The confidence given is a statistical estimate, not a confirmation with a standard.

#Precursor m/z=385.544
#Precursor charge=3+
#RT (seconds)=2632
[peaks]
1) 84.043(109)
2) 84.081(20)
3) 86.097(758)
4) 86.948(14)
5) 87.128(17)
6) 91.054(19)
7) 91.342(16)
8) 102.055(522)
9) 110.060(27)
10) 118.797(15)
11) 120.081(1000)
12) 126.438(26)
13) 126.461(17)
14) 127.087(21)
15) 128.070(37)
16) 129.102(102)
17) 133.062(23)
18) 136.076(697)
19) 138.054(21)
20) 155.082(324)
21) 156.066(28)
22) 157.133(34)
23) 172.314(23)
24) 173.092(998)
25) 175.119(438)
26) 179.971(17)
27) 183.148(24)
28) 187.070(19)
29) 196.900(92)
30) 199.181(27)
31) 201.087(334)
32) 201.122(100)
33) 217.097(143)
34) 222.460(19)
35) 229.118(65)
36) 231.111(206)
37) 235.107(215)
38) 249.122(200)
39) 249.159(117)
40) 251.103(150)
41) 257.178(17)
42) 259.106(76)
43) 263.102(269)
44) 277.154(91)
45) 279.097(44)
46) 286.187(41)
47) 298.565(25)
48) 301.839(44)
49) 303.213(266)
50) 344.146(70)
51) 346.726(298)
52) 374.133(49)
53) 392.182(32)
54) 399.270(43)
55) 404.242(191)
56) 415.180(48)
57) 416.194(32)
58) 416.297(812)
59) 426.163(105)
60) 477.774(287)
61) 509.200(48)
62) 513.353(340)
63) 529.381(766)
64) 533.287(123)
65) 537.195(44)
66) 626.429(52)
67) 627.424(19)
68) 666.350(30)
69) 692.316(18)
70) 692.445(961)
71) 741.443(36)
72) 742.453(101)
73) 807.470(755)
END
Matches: {"AEFDYLLKR": 0.99}
PTMs: none
Chemical formula: C54H83N13O15
Backbone bonds with an ion: 7 of 8
Measured neutral mass: 1153.610 Da
Fragment annotation: 84.04: imm(E-H2O) | 84.08: imm(K-NH3) | 86.10: imm(L/I) | 102.06: imm(E) | 120.08: imm(F) | 136.08: imm(Y) | 173.09: a2 | 175.12: y1 | 201.09: b2 | 235.11: internal-FD-CO | 249.16: internal-YL-CO | 251.10: internal-DY-CO | 263.10: internal-FD | 277.15: internal-YL | 279.10: internal-DY | 286.19: y2-NH3 | 303.21: y2 | 346.73: y5^2 | 392.18: internal-DYL | 399.27: y3-NH3 | 404.24: y6^2 | 416.30: y3 | 426.16: internal-FDY | 477.77: y7^2 | 529.38: y4 | 533.29: y8-H2O^2 | 692.45: y5 | 807.47: y6

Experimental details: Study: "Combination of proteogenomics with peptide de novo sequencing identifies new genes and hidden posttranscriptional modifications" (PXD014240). Sample species: Sordaria macrospora. Sample conditions: strain: R19027 (wild type); genotype: wild type; genome: PRJNA391581; material: mycelium; time: 7 days; medium: BMM liquid medium; method: trypsin digestion, pH 8. The enzyme used for digestion was trypsin.